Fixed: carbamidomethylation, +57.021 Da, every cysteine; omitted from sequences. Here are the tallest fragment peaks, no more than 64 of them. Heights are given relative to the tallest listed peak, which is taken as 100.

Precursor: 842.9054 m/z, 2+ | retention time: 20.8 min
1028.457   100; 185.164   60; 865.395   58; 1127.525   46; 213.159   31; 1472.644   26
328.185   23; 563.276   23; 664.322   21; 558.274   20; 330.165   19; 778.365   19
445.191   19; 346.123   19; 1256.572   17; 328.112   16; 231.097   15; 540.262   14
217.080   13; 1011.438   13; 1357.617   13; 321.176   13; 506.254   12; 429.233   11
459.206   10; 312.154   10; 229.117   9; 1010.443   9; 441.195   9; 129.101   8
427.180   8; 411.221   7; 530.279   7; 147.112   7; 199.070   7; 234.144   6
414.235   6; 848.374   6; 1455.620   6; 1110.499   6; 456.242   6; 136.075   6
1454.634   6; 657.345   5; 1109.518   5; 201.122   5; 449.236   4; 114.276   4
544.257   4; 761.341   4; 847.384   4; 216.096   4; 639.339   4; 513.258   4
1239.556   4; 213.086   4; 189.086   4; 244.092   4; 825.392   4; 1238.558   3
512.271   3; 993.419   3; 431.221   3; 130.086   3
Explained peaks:
* 147.112 = y(1)+
* 234.144 = y(2)+
* 321.176 = y(3)+
* 449.236 = y(4)+
* 506.254 = y(5)+
* 563.276 = y(6)+
* 664.322 = y(7)+
* 778.365 = y(8)+
* 865.395 = y(9)+
* 1028.457 = y(10)+
* 1127.525 = y(11)+
* 1256.572 = y(12)+
* 1357.617 = y(13)+
* 1472.644 = y(14)+
* 213.159 = b(2)+
* 328.185 = b(3)+
* 429.233 = b(4)+
* 558.274 = b(5)+
* 657.345 = b(6)+
* 129.101 = y(1)-H2O+
* 130.086 = y(1)-NH3+
* 431.221 = y(4)-H2O+
* 761.341 = y(8)-NH3+
* 847.384 = y(9)-H2O+
* 848.374 = y(9)-NH3+
* 1010.443 = y(10)-H2O+
* 1011.438 = y(10)-NH3+
* 1109.518 = y(11)-H2O+
* 1110.499 = y(11)-NH3+
* 1238.558 = y(12)-H2O+
* 1454.634 = y(14)-H2O+
* 1455.620 = y(14)-NH3+
* 411.221 = b(4)-H2O+
* 540.262 = b(5)-H2O+
* 185.164 = a(2)+
* 530.279 = a(5)+
* 189.086 = DT-CO internal
* 199.070 = DT-H2O internal
* 201.122 = LD-CO internal
* 213.086 = TE-H2O internal
* 216.096 = NT internal
* 217.080 = DT internal
* 229.117 = LD internal
* 231.097 = TE internal
* 312.154 = LDT-H2O internal
* 328.112 = DTE-H2O internal
* 330.165 = LDT internal
* 346.123 = DTE internal
* 445.191 = DTEV internal
* 459.206 = LDTE internal
* 136.075 = immonium Y
* 1239.556 = y(12)-H2O+ M+1
Putative peptide: VLDTEVYSNTGGQSSK, firm, 99%
Precursor error: +0.6 ppm; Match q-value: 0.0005; Precursor neutral mass: 1683.796 Da; Termini: one end was not made by the enzyme; Stretches of unproven order: V1-L2

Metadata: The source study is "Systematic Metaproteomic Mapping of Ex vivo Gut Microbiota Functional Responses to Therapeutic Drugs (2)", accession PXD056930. The proteins had been digested by trypsin. Acquired on Orbitrap Exploris 480 with HCD.